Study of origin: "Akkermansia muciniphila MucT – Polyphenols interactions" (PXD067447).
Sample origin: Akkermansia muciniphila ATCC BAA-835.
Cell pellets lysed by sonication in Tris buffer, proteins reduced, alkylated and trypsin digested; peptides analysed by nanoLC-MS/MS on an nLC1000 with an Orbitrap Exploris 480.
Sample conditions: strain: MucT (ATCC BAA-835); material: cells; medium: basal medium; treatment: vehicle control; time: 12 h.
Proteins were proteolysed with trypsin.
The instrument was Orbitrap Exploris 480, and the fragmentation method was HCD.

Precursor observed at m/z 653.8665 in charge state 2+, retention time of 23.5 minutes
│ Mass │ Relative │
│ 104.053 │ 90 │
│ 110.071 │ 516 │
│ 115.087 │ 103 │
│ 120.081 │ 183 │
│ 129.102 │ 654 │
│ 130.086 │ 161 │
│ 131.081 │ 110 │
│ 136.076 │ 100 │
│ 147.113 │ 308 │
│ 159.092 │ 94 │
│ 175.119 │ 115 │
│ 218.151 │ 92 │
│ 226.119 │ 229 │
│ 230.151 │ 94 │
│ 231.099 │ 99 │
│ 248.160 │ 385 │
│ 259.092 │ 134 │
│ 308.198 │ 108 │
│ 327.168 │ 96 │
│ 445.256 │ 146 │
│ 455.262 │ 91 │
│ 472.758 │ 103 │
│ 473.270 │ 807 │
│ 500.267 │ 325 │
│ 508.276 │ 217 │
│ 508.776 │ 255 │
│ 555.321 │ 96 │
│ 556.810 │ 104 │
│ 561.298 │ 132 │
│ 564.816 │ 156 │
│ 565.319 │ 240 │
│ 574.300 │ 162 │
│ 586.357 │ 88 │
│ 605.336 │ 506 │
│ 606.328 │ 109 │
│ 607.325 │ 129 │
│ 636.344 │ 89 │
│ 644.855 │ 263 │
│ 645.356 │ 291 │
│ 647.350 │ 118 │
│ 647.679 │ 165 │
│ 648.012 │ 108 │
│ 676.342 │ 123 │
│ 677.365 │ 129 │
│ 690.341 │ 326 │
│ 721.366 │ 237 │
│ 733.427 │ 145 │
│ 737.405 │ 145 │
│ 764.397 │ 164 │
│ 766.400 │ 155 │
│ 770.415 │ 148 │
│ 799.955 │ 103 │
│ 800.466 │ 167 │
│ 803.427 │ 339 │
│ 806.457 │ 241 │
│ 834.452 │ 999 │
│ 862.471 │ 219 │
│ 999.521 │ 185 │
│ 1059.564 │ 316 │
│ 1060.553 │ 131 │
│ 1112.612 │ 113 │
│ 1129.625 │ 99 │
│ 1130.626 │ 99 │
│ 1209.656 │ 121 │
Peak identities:
- 147.11: y1 +K
- 248.16: y2 +T
- 473.27: y4 +PQ
- 586.36: y5 +L
- 733.43: y6 +F
- 862.47: y7 +E
- 999.52: y8 +H
- 500.27: y8++
- 1112.61: y9 +L
- 556.81: y9++
- 1209.66: y10 +P
- 605.34: y10++
- 308.20: b3 +PPL
- 445.26: b4 +H
- 574.30: b5 +E
- 721.37: b6 +F
- 834.45: b7 +L
- 1059.56: b9 +PQ
- 129.10: y1-H2O
- 130.09: y1-NH3
- 230.15: y2-H2O
- 455.26: y4-H2O
- 806.46: a7
- 644.86: parent-H2O++
- 645.36: parent-NH3++
- 226.12: int(PQ)
- 327.17: int(PQT)
- 110.07: imm(H)
- 120.08: imm(F)
Top candidate: PPLHEFLPQTK
Confidence: almost certain, 99%
PTMs: none
Chemical formula: C62H95N15O16
Monoisotopic mass: 1305.7081 Da
Cleavages seen: 9 of 10
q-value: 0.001
Source protein: Pyruvate, phosphate dikinase (Amuc_1974, B2UNS1)
Position in protein: 661-671
Species: Akkermansia muciniphila
Neutral mass: 1305.718 Da